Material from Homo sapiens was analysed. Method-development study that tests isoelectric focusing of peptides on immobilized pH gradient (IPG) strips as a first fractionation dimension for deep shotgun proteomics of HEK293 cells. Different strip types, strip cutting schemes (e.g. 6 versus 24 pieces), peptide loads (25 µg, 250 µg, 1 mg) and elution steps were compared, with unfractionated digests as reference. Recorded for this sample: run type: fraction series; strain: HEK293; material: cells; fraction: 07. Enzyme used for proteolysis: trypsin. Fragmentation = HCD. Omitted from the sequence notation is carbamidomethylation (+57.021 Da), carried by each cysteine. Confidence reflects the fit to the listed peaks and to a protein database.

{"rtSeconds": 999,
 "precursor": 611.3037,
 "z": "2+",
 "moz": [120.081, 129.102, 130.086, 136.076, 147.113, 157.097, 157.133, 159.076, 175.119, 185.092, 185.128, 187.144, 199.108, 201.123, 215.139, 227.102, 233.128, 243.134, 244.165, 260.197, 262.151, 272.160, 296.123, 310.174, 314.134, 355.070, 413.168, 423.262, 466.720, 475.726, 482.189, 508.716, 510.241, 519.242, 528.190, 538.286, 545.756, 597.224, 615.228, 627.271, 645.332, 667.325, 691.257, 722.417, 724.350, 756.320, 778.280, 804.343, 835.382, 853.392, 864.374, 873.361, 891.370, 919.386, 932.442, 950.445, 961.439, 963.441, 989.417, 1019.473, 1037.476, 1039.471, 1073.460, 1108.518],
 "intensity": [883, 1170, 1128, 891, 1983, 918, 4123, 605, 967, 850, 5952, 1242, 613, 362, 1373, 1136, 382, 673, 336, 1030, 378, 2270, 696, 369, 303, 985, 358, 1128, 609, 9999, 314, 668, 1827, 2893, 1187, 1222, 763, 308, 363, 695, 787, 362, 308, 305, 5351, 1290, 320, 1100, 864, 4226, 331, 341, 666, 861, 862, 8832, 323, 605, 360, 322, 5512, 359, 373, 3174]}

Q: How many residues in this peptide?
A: It has 11 residues.

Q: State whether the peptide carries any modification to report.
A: Yes, it is modified: deamidation on Q7.

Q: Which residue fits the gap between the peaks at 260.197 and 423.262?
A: Difference 163.065, in line with tyrosine (Y) (residue mass 163.063).

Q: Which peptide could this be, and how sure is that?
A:
- IASPEGQ[+0.9840]DYLK - 99%

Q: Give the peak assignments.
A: y8++ 475.726, y8+ 950.445, b2+ 185.128, y9+ 1037.476, y6+ 724.350, y7+ 853.392, a2+ 157.133, y10+ 1108.518, y9++ 519.242, b3+ 272.160, y1+ 147.113, y9-H2O++ 510.241, y4+ 538.286, int. PEGQ[+0.9840]D 528.190, y1-H2O+ 129.102, int. PE 227.102, y1-NH3+ 130.086, y3+ 423.262, y2+ 260.197, int. SP-CO 157.097, imm Y 136.076, y7-H2O+ 835.382, y8-H2O+ 932.442, int. SP 185.092, y10-H2O++ 545.756, int. SPE-H2O 296.123, int. PE-CO 199.108, y8-H2O++ 466.720, int. AS 159.076, y5+ 667.325, int. PEGQ[+0.9840] 413.168, a3+ 244.165, y9-H2O+ 1019.473, int. PEGQ[+0.9840]DY 691.257, int. SPE 314.134

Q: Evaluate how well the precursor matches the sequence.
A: Theory gives m/z 611.3035; the error is then +0.3 ppm.

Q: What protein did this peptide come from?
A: RNA-splicing ligase RtcB homolog (RTCB, Q9Y3I0), residues 298 to 308.

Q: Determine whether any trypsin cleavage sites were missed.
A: There are none.